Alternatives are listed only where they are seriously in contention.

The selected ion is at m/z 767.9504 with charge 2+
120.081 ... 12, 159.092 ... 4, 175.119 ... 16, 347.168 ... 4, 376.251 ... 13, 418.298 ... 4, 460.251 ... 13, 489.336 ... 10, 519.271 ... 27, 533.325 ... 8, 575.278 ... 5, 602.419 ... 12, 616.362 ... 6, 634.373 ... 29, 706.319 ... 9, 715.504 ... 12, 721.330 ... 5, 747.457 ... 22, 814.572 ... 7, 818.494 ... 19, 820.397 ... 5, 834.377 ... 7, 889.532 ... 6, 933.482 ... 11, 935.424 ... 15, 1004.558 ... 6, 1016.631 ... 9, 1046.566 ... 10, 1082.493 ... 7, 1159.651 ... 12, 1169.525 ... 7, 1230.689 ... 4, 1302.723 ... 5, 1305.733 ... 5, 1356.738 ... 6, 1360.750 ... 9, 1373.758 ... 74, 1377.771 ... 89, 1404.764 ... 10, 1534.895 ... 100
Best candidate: [TMTpro]-ALILVSDLC[Carbamidomethyl]AR, secure, 99%
Modified residues: a TMTpro tag on the N-terminus and carbamidomethylation on C9; Precursor error: -0.7 ppm; Matched intensity: 39%; Bond coverage: 7 of 10; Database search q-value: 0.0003; Protein: Synaptotagmin-3 (Syt3, P40748); Position in protein: 13-23; Organism: Rattus norvegicus; Measured neutral mass: 1533.886 Da
Peaks accounted for:
1534.895 → precursor+
519.271 → y4+
175.119 → y1+
376.251 → b1+
715.504 → b4+
602.419 → b3+
1159.651 → y10+
933.482 → y8+
489.336 → b2+
1046.566 → y9+
1016.631 → b7+
814.572 → b5+
820.397 → y7+
721.330 → y6+

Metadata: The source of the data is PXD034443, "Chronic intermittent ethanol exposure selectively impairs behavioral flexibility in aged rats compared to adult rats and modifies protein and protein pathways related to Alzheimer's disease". The sample comes from Rattus norvegicus. Sample details: material: hippocampus; time: aged (70 weeks old at start); tmt mix: ethanol gavage and water gavage rats; fraction: 15. Protease: trypsin. MS used: Q Exactive HF.